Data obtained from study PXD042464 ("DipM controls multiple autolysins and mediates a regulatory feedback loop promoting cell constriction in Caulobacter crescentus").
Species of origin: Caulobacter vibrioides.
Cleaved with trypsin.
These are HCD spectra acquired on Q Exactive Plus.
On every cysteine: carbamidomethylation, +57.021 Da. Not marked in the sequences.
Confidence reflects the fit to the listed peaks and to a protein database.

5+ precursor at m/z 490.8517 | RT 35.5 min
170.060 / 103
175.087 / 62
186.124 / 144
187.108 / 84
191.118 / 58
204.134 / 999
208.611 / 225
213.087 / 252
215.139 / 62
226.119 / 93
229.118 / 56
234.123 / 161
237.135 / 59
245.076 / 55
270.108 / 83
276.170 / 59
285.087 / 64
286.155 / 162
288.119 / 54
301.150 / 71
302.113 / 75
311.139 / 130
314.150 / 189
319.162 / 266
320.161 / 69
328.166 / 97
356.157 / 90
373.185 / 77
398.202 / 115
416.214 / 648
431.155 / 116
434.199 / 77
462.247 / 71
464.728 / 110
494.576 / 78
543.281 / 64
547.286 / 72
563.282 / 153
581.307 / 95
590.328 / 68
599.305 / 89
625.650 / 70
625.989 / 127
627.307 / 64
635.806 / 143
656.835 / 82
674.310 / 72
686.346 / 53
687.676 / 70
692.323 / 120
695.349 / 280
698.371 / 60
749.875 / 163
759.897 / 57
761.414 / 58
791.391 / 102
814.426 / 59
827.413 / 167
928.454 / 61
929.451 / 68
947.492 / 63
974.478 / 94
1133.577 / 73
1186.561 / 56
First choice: NFKWDEIKPQVHHVEFPDGK
Est. probability: 99%
Cleavages seen: 10 of 19; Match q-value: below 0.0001; From protein: Adenosylhomocysteinase (ahcY, Q9ABH0); Organism: Caulobacter vibrioides; Observed mass: 2449.222 Da
Explained peaks:
170.060 / 103 ?
175.087 / 62 ?
186.124 / 144 y2-H2O
187.108 / 84 y2-NH3
191.118 / 58 ?
204.134 / 999 y2
208.611 / 225 y4++
213.087 / 252 PD internal
215.139 / 62 ?
226.119 / 93 PQ internal
229.118 / 56 VE internal
234.123 / 161 a2
237.135 / 59 VH internal
245.076 / 55 DE internal
270.108 / 83 PDG internal
276.170 / 59 FK internal
285.087 / 64 ?
286.155 / 162 ?
288.119 / 54 ?
301.150 / 71 y3-H2O
302.113 / 75 WD internal
311.139 / 130 ?
314.150 / 189 ?
319.162 / 266 y3
320.161 / 69 ?
328.166 / 97 ?
356.157 / 90 ?
373.185 / 77 b3-NH3
398.202 / 115 y4-H2O
416.214 / 648 y4
431.155 / 116 WDE internal
434.199 / 77 ?
462.247 / 71 FKW internal
464.728 / 110 y8++
494.576 / 78 ?
543.281 / 64 ?
547.286 / 72 ?
563.282 / 153 y5
581.307 / 95 ?
590.328 / 68 ?
599.305 / 89 PQVHH internal
625.650 / 70 y16+++
625.989 / 127 y16+++ iso1
627.307 / 64 ?
635.806 / 143 ?
656.835 / 82 ?
674.310 / 72 y6-H2O
686.346 / 53 y12-H2O++
687.676 / 70 y17+++
692.323 / 120 y6
695.349 / 280 y12++
698.371 / 60 PQVHHV internal
749.875 / 163 ?
759.897 / 57 ?
761.414 / 58 ?
791.391 / 102 y7
814.426 / 59 ?
827.413 / 167 ?
928.454 / 61 y8
929.451 / 68 y16-NH3++
947.492 / 63 ?
974.478 / 94 ?
1133.577 / 73 ?
1186.561 / 56 ?